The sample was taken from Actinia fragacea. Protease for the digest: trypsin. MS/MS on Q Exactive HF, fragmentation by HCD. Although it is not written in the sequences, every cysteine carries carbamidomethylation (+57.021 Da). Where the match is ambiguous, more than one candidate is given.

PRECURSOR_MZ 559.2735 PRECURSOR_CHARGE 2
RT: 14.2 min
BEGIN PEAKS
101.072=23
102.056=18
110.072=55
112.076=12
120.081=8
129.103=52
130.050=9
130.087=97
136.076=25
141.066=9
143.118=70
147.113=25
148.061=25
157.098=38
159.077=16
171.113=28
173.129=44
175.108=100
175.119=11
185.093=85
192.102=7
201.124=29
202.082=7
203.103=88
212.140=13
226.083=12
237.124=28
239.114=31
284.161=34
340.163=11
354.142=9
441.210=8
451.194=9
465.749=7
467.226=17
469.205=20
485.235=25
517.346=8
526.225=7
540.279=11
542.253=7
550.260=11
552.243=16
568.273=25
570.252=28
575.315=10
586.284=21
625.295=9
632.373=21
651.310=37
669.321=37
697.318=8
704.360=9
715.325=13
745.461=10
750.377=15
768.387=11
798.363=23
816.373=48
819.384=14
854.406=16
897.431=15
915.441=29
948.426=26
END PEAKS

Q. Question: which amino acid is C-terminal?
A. Glutamate (E)

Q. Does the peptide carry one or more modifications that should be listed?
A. Nope.

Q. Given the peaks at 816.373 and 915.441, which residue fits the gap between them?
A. The gap equals 99.068 and corresponds to valine (V), which has a residue mass of 99.068.

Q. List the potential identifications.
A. TTVTETHTVE - 99%

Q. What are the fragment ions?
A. a2 (175.108); b2 (203.103); b2-H2O (185.093); H immonium (110.072); y7 (816.373); b3-H2O (284.161); y8 (915.441); y5-H2O (568.273); y4 (485.235); y1 (148.061); y7-H2O (798.363); y5 (586.284); int(TETH) (469.205); E immonium (102.056); y4-H2O (467.226); y8-H2O (897.431); y6 (715.325); int(THT) (340.163); y1-H2O (130.050); y6-H2O (697.318)

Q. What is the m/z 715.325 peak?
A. m/z 715.325 is identified as y6, representing the last 6 residues (ETHTVE), charge 1+.